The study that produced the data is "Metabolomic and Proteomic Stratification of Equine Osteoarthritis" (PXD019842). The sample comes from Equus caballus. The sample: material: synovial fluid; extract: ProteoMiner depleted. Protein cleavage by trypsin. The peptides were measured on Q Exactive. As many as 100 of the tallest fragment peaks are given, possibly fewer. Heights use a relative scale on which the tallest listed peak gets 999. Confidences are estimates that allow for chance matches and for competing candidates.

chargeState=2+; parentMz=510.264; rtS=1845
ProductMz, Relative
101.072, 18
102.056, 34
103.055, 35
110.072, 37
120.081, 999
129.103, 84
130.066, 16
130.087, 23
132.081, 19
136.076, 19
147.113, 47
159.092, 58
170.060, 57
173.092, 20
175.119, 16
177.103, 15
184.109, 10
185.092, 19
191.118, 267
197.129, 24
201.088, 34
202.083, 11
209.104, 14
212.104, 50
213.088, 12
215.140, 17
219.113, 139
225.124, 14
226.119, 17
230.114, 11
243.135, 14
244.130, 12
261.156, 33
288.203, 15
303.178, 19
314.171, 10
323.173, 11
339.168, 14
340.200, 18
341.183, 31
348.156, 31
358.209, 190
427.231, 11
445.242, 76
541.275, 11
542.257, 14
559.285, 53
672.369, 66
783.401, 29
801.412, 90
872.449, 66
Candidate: FAELNSPNK
Confidence in the match: near certain
Competing matches: -
Modified residues: none
Elemental formula: C45H70N12O15
Calculated monoisotopic mass: 1018.5084 Da
Bonds covered: 8 of 8
Observed mass: 1018.513 Da
Order not shown by the fragments: none
Peaks accounted for: imm. E at 102.056; imm. F at 120.081; y1-H2O at 129.103; y1-NH3 at 130.087; y1 at 147.113; int AE-CO at 173.092; int PN-CO at 184.109; int SP at 185.092; a2 at 191.118; int AE at 201.088; int NS at 202.083; int PN at 212.104; int EL-CO at 215.140; b2 at 219.113; int EL-H2O at 225.124; int EL at 243.135; y2-NH3 at 244.130; y2 at 261.156; int AEL at 314.171; y3-H2O at 340.200; y3-NH3 at 341.183; b3 at 348.156; y3 at 358.209; y4-H2O at 427.231; y4 at 445.242; y5-H2O at 541.275; y5-NH3 at 542.257; y5 at 559.285; y6 at 672.369; y7-H2O at 783.401; y7 at 801.412; y8 at 872.449